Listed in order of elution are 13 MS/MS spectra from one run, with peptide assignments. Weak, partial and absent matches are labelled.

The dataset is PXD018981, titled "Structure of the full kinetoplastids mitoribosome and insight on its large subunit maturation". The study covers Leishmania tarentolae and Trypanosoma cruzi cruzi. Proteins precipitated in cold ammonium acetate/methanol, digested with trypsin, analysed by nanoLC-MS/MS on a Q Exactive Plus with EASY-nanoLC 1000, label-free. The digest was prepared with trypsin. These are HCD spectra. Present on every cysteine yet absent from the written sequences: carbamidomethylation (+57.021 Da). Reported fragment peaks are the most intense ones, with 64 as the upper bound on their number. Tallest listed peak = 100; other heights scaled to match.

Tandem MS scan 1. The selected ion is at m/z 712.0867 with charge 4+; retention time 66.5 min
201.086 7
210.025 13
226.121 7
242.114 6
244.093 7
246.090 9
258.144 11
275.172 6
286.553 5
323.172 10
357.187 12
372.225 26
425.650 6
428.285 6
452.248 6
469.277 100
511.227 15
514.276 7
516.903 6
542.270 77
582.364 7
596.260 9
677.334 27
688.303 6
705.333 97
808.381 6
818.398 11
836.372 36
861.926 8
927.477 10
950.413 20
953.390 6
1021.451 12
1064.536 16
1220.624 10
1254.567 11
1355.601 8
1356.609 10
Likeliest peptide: RAEGQYMNATSANETGVHCANLPPQK as its M+1 isotope - 0.99
Source protein: Uncharacterized protein (LtaPh_3510900, A0A640KU04)
Protein's organism: Leishmania tarentolae
Fragment assignments:
internal AE	201.09
internal PQ	226.12
internal NE	244.09
internal MN	246.09
y2-NH3	258.14
y2	275.17
internal PPQ	323.17
b3	357.19
y3	372.23
y4-NH3	452.25
y4	469.28
b9²⁺	511.23
a5	514.28
b5	542.27
y5	582.36
b11-H2O²⁺	596.26
a6	677.33
b6-NH3	688.30
b6	705.33
a7	808.38
y15²⁺	818.40
b7	836.37
y16²⁺	861.93
y8	927.48
b8	950.41
b9	1021.45
y9	1064.54
y11	1220.62

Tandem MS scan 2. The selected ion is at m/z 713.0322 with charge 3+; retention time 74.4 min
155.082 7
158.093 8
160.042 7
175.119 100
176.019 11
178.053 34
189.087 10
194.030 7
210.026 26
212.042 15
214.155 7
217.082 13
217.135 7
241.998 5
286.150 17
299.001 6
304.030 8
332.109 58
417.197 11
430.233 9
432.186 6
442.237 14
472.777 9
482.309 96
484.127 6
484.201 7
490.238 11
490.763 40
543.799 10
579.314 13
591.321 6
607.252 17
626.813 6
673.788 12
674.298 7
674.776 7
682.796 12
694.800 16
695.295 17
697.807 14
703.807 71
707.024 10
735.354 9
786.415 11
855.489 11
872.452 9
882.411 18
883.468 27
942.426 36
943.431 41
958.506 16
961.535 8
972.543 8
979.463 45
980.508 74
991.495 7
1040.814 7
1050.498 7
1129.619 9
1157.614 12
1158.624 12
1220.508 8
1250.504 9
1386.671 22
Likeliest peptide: GPTHGRVPGINAPFKGEMDR as its M+1 isotope - 0.99
Source protein: Enoyl-CoA hydratase/isomerase domain-containing protein (LtaPh_3633800, A0A640KUU3)
Protein's organism: Leishmania tarentolae
Fragment assignments:
b2	155.08
y1-NH3	158.09
y1	175.12
b9²⁺	430.23
y8²⁺	490.24
b11²⁺	543.80
b12²⁺	579.31
y5	607.25
p-NH3³⁺	707.02
y6	735.35
y16²⁺	872.45
y7	882.41
b10	972.54
y8	979.46
y18²⁺	991.50
y9	1050.50
a12	1129.62
b12	1157.61
b12 M+1	1158.62

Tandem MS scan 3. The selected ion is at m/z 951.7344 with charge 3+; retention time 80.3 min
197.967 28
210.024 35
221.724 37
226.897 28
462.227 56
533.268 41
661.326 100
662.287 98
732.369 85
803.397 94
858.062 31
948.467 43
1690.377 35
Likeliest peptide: KSMAEDPGDVVDGEEDDDGSAAGAATGER as its M+2 isotope - 0.60; or other - 0.40
Fragment assignments:
y4	462.23
y5	533.27
y7	661.33
b6	662.29
y8	732.37
y9	803.40

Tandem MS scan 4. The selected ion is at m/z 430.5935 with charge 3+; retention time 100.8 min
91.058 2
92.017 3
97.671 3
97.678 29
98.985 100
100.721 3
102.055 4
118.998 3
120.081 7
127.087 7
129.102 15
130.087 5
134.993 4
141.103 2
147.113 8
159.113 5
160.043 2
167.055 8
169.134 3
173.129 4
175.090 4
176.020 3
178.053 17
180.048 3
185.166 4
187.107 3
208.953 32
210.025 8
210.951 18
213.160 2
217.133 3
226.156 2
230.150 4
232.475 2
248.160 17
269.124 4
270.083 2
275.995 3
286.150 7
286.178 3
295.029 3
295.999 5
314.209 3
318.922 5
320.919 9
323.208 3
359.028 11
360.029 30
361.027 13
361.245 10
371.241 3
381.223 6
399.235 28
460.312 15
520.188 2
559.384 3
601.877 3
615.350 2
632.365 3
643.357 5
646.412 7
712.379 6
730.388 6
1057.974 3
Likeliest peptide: ERIPFSVVLTK as its M+1 isotope - 0.99
Source protein: G domain-containing protein (LtaPh_3232400, A0A640KQH9)
Protein's organism: Leishmania tarentolae
Fragment assignments:
a1	102.06
immonium F	120.08
y1-H2O	129.10
y1-NH3	130.09
y1	147.11
y2-H2O	230.15
y2	248.16
b2-NH3	269.12
b2	286.15
internal SVV	286.18
internal VLT	314.21
y3	361.25
a3	371.24
b3-H2O	381.22
b3	399.24
y4	460.31
y5	559.38
b5	643.36
y6	646.41
b6-H2O	712.38
b6	730.39

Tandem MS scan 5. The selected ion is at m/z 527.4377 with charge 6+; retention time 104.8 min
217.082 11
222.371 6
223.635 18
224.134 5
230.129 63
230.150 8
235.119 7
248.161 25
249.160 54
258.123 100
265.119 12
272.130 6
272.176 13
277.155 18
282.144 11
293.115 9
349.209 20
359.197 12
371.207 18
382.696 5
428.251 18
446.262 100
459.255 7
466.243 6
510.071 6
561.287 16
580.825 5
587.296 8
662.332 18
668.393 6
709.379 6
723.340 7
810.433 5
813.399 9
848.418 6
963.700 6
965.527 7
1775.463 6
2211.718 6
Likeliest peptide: AWLYEDGVHPHAEKNPRPLVWTDPTTK as its M+2 isotope - 0.90
Source protein: 50s ribosomal protein L13-like protein (LtaPh_3436000, A0A640KTI1)
Protein's organism: Leishmania tarentolae
Fragment assignments:
internal TD	217.08
y4²⁺	223.64
a2	230.13
y2-H2O	230.15
internal HP	235.12
y2	248.16
internal LY-CO	249.16
b2	258.12
internal YE-CO	265.12
internal LY	277.16
internal YE	293.12
y3	349.21
b3	371.21
y4-H2O	428.25
y4	446.26
internal HAEK	466.24
y5	561.29
y6	662.33
y7	848.42

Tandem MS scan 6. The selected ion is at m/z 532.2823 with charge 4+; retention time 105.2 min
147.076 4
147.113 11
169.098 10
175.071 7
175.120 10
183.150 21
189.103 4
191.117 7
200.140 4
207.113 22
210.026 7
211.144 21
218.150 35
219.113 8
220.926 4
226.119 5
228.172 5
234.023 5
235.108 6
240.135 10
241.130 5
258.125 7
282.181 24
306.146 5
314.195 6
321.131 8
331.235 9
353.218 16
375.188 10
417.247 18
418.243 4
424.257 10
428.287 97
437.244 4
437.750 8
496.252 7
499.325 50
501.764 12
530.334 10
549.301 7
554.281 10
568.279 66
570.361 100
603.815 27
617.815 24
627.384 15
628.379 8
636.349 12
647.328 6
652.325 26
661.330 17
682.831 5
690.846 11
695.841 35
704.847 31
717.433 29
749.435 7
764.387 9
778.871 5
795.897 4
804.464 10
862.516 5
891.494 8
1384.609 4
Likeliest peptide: TRGYRDIESGVSSFAAPLAK as its M+1 isotope - 0.99
Source protein: Uncharacterized protein (LtaPh_2214500, A0A640KHV4)
Protein's organism: Leishmania tarentolae
Fragment assignments:
internal SS-CO	147.08
y1	147.11
internal AP	169.10
internal SS	175.07
internal PL-CO	183.15
internal FA-CO	191.12
y2-H2O	200.14
internal SF-CO	207.11
internal PL	211.14
y2	218.15
internal FA	219.11
internal SF	235.11
internal AAP	240.14
b2-NH3	241.13
internal APL	282.18
internal SFA	306.15
y3	331.24
internal AAPL	353.22
b6²⁺	375.19
y4	428.29
y9-H2O²⁺	437.24
b8²⁺	496.25
y5	499.33
b10²⁺	568.28
y6	570.36
b11²⁺	617.82
b12-H2O²⁺	652.33
b12²⁺	661.33
b13-H2O²⁺	695.84
b13²⁺	704.85
y7	717.43
y8	804.46
y9	891.49

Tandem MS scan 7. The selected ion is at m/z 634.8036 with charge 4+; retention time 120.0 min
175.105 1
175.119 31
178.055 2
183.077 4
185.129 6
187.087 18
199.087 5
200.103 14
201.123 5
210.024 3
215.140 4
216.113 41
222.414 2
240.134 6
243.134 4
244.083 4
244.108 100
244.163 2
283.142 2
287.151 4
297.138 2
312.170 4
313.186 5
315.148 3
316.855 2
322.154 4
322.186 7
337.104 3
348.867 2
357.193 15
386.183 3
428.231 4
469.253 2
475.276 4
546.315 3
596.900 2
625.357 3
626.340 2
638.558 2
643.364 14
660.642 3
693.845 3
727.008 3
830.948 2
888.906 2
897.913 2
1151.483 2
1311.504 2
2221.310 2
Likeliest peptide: GWLAQWYEDESRYAHPASGRR as its M+1 isotope - 0.90
Source protein: Large ribosomal subunit protein uL15/eL18 domain-containing protein (LtaPh_1600200, A0A640KE63)
Protein's organism: Leishmania tarentolae
Fragment assignments:
y1	175.12
internal LA	185.13
internal AQ	200.10
a2	216.11
b2	244.11
internal QW-CO	287.15
internal LAQ	313.19
internal QW	315.15
y6²⁺	322.19
b3	357.19
internal AQW	386.18
b4	428.23
internal PASGR	469.25
y4	475.28
y5	546.32
y6-H2O	625.36
y6-NH3	626.34
y6	643.36
y16³⁺	660.64
y18³⁺	727.01
y15-NH3²⁺	888.91

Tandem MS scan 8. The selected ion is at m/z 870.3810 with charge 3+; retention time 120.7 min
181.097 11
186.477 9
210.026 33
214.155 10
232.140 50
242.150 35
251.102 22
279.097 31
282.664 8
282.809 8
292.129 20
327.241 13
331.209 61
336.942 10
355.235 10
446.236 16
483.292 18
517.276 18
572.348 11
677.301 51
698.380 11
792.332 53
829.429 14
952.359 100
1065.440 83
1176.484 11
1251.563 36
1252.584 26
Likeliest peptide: IGALQSQMGSYDYQLCDCADVGR as its M+2 isotope - 0.98
Source protein: Uncharacterized protein (LtaPh_1503300, A0A640KHI2)
Protein's organism: Leishmania tarentolae
Fragment assignments:
a3	214.16
y2	232.14
b3	242.15
internal SY	251.10
internal YD	279.10
internal YQ	292.13
a4	327.24
y3	331.21
b4	355.24
y4	446.24
b5	483.29
y5	517.28
y6	677.30
b7	698.38
y7	792.33
b8	829.43
y8	952.36
y9	1065.44
y10-NH3	1176.48
b12	1251.56

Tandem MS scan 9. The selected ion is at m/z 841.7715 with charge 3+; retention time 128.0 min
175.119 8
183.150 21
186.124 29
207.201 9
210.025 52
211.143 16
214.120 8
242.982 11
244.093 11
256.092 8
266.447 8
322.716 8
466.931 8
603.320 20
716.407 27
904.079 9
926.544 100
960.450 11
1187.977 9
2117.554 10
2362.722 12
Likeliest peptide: NVQEVHEFLGTDQVPILGVSANR as its M+1 isotope - 0.60; or other - 0.40
Fragment assignments:
y1	175.12
internal PI-CO	183.15
a2	186.12
internal PI	211.14
b2	214.12
internal DQ	244.09
y6	603.32
y7	716.41
y9	926.54

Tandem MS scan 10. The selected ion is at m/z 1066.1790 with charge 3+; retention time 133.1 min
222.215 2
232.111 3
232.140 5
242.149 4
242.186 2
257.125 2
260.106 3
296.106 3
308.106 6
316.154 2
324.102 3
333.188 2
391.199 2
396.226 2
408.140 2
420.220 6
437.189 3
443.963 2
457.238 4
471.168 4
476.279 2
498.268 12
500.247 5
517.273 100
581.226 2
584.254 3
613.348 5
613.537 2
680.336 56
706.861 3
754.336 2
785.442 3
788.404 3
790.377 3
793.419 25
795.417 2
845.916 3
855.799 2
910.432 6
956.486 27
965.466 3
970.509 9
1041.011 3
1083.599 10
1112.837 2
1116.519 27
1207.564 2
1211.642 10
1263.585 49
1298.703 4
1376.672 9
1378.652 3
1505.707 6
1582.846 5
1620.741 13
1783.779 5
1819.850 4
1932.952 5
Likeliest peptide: LKAYHTAGQIQSNYDEIFCYLYPSTGR as its M+1 isotope - 0.99
Source protein: Uncharacterized protein (LtaPh_1912651, A0A640KEC3)
Protein's organism: Leishmania tarentolae
Fragment assignments:
y2	232.14
internal QI	242.15
b2	242.19
internal AGQ	257.13
internal CY-CO	296.11
internal FC	308.11
internal CY	324.10
y3	333.19
internal YDE	408.14
y4	420.22
internal CYL	437.19
internal QIQS	457.24
internal FCY	471.17
b4	476.28
y5-NH3	500.25
y5	517.27
internal IFCY	584.25
b5	613.35
y6	680.34
b13²⁺	706.86
b7	785.44
b14²⁺	788.40
y7	793.42
b15²⁺	845.92
b16²⁺	910.43
y8	956.49
b9	970.51
b10	1083.60
y9	1116.52
b11	1211.64
y10	1263.59
b12	1298.70
y11	1376.67
y12	1505.71
y13	1620.74
y14	1783.78
b16	1819.85
b17	1932.95

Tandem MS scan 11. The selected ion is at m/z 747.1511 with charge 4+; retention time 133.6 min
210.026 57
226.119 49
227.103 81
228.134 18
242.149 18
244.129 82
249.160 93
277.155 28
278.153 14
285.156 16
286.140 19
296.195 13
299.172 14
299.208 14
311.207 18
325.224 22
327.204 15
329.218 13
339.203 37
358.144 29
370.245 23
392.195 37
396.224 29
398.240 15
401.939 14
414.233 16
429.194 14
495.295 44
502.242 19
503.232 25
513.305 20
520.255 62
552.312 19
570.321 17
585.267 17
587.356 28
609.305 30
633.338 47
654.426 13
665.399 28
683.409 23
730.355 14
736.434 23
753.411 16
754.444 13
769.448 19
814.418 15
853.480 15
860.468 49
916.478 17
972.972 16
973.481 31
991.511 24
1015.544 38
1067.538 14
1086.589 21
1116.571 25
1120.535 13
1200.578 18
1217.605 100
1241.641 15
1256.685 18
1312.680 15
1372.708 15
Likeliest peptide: AATLGVGIAPETTPVKYVPEMLNIQNMK - 0.99
Source protein: Uncharacterized protein (LtaPh_2824300, A0A640KLN4)
Protein's organism: Leishmania tarentolae
Fragment assignments:
b3-H2O	226.12
internal PE	227.10
internal LN	228.13
internal IQ	242.15
b3	244.13
y2	278.15
internal PVK	325.22
internal LGVG	327.20
b4-H2O	339.20
internal PEM	358.14
y3	392.20
b5-H2O	396.22
b5	414.23
internal PETT	429.19
b6-H2O	495.30
y4-H2O	502.24
y4-NH3	503.23
b6	513.31
y4	520.26
b7-H2O	552.31
b7	570.32
internal PEMLN	585.27
internal PVKYV	587.36
y10²⁺	609.31
y5	633.34
b8-H2O	665.40
b8	683.41
y6-NH3	730.36
b9-H2O	736.43
b9	754.44
y7	860.47
y8	991.51
y19²⁺	1116.57
y9	1120.54
y10-NH3	1200.58
y10	1217.61

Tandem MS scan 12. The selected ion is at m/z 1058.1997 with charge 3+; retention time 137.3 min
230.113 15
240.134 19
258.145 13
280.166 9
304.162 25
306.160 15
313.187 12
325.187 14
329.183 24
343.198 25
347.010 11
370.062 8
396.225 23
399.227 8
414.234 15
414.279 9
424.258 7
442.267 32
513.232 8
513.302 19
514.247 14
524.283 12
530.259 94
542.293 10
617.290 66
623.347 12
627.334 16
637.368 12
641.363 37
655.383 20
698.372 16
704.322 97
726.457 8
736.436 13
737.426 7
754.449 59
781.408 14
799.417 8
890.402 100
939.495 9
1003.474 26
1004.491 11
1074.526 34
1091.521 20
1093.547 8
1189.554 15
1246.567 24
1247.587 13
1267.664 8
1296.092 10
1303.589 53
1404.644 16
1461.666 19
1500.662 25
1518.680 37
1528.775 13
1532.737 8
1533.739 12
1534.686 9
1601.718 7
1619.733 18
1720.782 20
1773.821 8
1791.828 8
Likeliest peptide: VSAALAQLPSLTDLATTGGTGGDALWSSPEER as its M+1 isotope - 0.99
Source protein: SAM-dependent MTase RsmB/NOP-type domain-containing protein (LtaPh_1712800, A0A640KE08)
Protein's organism: Leishmania tarentolae
Fragment assignments:
internal SAA	230.11
b3-H2O	240.13
b3	258.15
y2	304.16
internal LAQ	313.19
b4	329.18
internal SAAL	343.20
internal PSLT	399.23
b5-H2O	424.26
b5	442.27
y4-NH3	513.23
b6	513.30
y4	530.26
y5	617.29
b7-H2O	623.35
internal PSLTDL	627.33
b7	641.36
y6	704.32
a8	726.46
b8-H2O	736.44
b8-NH3	737.43
b8	754.45
y7	890.40
y9	1074.53
y10	1189.55
y11	1246.57
y12	1303.59
y13	1404.64
y14	1461.67
y15-H2O	1500.66
y15	1518.68
y16-H2O	1601.72
y16	1619.73
y17	1720.78
y18-H2O	1773.82
y18	1791.83

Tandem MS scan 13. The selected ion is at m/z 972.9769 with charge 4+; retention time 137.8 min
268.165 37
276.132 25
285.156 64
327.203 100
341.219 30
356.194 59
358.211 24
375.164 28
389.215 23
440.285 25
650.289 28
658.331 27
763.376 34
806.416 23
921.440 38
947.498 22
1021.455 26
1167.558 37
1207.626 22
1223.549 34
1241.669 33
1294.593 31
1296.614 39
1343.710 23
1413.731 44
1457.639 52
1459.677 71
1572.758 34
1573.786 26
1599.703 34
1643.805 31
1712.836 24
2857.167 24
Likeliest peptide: ATLNADGLRESLTAPNYFQILAAYADESAYHYNPK as its M+1 isotope - 0.50; or ATLNADGLRESLTAPN(+0.98)YFQILAAYADESAYHYNPK - 0.05; or other - 0.45
The 1 Da shift has two readings: isotope or deamidation.
Fragment assignments, assuming the first:
b3-H2O	268.17
y3	358.21
y5	658.33
internal PNYFQI	763.38
b23-NH3²⁺	1207.63
y10	1223.55
b12	1241.67
y11	1294.59
b14	1413.73
y12	1457.64
y14	1599.70